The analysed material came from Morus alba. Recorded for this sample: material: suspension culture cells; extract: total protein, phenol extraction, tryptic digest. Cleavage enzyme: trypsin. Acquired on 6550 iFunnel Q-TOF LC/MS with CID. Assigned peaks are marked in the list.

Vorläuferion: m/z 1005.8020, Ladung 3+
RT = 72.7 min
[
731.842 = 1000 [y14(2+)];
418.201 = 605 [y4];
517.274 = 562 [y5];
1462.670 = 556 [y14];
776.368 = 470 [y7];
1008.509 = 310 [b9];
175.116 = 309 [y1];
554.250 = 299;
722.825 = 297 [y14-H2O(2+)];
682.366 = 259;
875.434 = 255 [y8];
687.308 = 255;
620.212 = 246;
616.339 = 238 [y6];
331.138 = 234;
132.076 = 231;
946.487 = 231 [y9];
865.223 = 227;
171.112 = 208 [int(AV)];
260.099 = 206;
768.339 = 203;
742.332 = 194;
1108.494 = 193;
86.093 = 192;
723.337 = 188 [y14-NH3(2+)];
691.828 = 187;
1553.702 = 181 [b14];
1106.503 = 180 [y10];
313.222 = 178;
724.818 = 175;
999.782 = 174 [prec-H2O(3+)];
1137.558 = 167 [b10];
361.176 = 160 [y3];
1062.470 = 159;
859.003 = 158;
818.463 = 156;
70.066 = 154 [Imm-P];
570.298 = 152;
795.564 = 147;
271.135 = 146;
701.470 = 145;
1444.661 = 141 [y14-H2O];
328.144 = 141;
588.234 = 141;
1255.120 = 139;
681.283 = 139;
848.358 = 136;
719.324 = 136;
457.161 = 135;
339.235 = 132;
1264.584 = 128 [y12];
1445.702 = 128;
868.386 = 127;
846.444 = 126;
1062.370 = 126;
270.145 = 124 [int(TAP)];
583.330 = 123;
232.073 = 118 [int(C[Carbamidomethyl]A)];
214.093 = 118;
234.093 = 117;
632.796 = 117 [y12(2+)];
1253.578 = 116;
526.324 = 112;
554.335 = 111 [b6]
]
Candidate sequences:
1. LAGVNVQYYEDETAPTGTC[Carbamidomethyl]AVC[Carbamidomethyl]VVGGER - 0.99
Mods: carbamidomethylation on C19 and carbamidomethylation on C22
Formula: C127H199N35O46S2
Calculated mass: 3014.3750 Da
Precursor mass error: +3.0 ppm
Explained intensity: 52%
Cleavages seen: 14 of 27
Residues the ladder does not order: L1-V6, Q7-Y9, D11-A14, P15-T16, G17-T18, G26-E27